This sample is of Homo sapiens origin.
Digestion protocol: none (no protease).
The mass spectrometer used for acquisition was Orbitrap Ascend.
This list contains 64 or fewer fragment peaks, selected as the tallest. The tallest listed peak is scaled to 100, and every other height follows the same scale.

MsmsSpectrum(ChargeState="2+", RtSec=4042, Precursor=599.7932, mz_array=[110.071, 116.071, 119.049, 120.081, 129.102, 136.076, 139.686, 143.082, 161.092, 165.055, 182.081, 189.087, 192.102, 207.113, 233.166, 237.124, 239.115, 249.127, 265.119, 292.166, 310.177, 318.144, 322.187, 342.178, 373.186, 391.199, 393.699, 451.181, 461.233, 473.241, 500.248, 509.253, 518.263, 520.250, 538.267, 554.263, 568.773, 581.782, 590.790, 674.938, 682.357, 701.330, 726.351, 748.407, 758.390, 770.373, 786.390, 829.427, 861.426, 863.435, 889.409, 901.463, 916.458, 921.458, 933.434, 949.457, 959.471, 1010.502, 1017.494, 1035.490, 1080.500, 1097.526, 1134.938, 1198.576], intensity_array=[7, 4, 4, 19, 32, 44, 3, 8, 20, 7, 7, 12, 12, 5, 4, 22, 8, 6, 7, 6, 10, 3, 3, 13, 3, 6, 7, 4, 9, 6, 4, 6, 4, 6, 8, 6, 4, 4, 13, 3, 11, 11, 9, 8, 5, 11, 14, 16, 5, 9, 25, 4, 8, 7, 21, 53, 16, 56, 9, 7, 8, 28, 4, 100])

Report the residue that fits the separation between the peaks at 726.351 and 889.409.
The separation is 163.058, consistent with tyrosine (Y) at residue mass 163.063.

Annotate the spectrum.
{"y1 +Y": 182.081, "y2 +K": 310.177, "y3 +Y": 473.241, "y5 +KF": 748.407, "y6 +D": 863.435, "y7 +F": 1010.502, "y8 +S": 1097.526, "b2 +TS": 189.087, "b4 +FD": 451.181, "b6 +KF": 726.351, "b7 +Y": 889.409, "b8 +K": 1017.494, "b8²⁺": 509.253, "y2-H2O": 292.166, "y8-NH3": 1080.500, "b3-H2O": 318.144, "b8-H2O²⁺": 500.248, "a2": 161.092, "p-H2O²⁺": 590.790, "p": 1198.576, "internal FDK": 391.199, "internal FDKF": 538.267, "internal DKFY": 554.263, "immonium F": 120.081, "immonium Y": 136.076}

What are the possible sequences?
TSFDKFYKY - high

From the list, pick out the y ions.
y1, y2, y3, y5, y6, y7 and y8.

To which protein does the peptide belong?
Dual specificity mitogen-activated protein kinase kinase 4 (MAP2K4, P45985), residues 183 to 191.

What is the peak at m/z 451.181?
That peak, m/z 451.181, is b4: the first 4 residues (TSFD), charge 1+.